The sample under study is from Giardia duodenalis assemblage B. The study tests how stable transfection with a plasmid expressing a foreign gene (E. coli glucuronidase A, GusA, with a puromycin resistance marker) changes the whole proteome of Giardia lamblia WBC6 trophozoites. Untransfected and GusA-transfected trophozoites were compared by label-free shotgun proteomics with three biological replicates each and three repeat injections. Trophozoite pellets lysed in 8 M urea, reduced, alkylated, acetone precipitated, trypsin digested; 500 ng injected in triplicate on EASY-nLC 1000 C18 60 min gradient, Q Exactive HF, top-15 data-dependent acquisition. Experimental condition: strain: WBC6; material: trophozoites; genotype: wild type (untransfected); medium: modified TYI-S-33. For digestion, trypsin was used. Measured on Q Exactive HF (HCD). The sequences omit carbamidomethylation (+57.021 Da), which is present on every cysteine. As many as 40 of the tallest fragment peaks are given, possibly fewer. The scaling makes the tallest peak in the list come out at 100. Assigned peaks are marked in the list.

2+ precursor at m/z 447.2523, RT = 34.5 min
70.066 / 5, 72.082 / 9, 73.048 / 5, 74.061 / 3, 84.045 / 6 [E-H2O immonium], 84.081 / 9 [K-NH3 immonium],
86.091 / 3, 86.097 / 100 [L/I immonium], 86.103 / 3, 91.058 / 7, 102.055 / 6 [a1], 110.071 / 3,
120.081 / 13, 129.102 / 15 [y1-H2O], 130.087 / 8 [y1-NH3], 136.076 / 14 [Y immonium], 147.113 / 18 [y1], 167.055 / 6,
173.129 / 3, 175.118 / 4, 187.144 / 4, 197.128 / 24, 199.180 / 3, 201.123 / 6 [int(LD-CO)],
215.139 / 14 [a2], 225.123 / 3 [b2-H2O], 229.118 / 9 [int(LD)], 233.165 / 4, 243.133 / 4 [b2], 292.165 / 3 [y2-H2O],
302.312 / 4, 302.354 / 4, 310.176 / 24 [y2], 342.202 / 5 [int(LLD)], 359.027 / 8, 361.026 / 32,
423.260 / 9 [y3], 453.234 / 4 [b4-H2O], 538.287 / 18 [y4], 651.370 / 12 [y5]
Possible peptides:
  ELLDIYK	0.99
Chemical formula: C42H68N8O13
Backbone bonds with an ion: 5 of 6
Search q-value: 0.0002
From protein: Protein 21.1 (QR46_2722, A0A132NT97)
Taxon: Giardia duodenalis
Observed mass: 892.490 Da